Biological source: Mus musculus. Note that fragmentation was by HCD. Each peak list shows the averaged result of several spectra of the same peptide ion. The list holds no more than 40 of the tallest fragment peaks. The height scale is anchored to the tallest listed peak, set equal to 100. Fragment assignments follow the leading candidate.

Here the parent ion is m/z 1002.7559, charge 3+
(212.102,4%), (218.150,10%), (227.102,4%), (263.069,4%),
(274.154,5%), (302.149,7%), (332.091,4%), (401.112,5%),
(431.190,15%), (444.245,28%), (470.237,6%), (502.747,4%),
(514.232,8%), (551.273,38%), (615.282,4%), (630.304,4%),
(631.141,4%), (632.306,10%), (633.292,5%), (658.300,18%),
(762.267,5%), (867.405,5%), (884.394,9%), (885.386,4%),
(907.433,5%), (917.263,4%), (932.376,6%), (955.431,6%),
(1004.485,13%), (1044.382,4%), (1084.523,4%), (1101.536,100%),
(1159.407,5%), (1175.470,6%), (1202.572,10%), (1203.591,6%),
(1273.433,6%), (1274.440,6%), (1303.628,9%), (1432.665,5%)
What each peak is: [(218.150, "y2"), (444.245, "y4"), (632.306, "y6"), (907.433, "y8"), (1004.485, "y9"), (502.747, "y9++"), (1101.536, "y10"), (551.273, "y10++"), (1202.572, "y11"), (1303.628, "y12"), (1432.665, "y13"), (867.405, "y16++"), (263.069, "b2"), (631.141, "b5"), (917.263, "b8"), (1159.407, "b10"), (1273.433, "b11"), (615.282, "y6-NH3"), (332.091, "b3-H3PO4"), (762.267, "b7-H3PO4"), (932.376, "b9-H3PO4"), (1175.470, "b11-H3PO4"), (212.102, "int(NP)"), (227.102, "int(PE)"), (302.149, "int(PGF)"), (431.190, "int(SNTQ)"), (470.237, "int(PPFQ)"), (633.292, "int(PGFETT)"), (658.300, "int(PPFQGM)"), (1203.591, "y11 iso1"), (1274.440, "b11 iso1")]
Shortlist:
- M[Oxidation]DS[Phospho]SNTQGIENPGFETTPPFQGMPEAK - 45%
- M[Oxidation]DSS[Phospho]NTQGIENPGFETTPPFQGMPEAK - 35%
- M[Oxidation]DSSNT[Phospho]QGIENPGFETTPPFQGMPEAK - 15%
Too few site-determining ions to place the modification firmly.